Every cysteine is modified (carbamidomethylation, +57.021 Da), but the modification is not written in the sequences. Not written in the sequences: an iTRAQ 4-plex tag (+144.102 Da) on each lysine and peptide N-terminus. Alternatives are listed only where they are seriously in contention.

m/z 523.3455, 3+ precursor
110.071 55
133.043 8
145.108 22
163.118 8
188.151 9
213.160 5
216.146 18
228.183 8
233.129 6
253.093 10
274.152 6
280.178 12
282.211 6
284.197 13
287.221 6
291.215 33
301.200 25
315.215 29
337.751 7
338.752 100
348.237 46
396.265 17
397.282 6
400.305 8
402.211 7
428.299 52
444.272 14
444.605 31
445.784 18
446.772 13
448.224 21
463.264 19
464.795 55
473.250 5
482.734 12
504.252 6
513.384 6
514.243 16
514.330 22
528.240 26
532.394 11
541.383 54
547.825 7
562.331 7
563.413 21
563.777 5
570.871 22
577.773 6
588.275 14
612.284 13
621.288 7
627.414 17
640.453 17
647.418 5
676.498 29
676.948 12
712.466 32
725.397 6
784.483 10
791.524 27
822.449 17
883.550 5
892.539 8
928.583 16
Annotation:
110.071,Imm-H
145.108,tag ion
188.151,a1
213.160,VI internal
216.146,b1
253.093,HD internal
282.211,y2++
287.221,a2
291.215,y1
315.215,b2
338.752,y3++
396.265,y4++
400.305,a3
428.299,b3
446.772,b7++
464.795,y5++
514.330,y6++
541.383,b4
563.413,y2
570.871,y7++
627.414,y8++
640.453,b5
676.498,y3
676.948,y9++
791.524,y4
892.539,b7
928.583,y5
Assignment: AVILVHDIKK
Confidence: confident
Molecular formula: C65[13C]9H130N17[15N]3O16; Monoisotopic mass: 1567.0187 Da; Matched intensity: 59%; Bond coverage: 9 of 9; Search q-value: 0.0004; Organism: Homo sapiens; Precursor neutral mass: 1567.015 Da; Residues the ladder does not order: none

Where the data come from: Origin (species): Homo sapiens. iTRAQ 4-plex labelled peptides from HCT116 clones, SCX fractionation, reversed-phase LC-MS/MS on LTQ Orbitrap Velos with HCD (and CID) fragmentation. The sample: strain: HCT116; material: cells; health: colorectal cancer; itraq mix: metastatic clone (116, 117) vs non-metastatic parent clone (114, 115). enzyme=trypsin. Mass spectrometer used: LTQ Orbitrap Velos.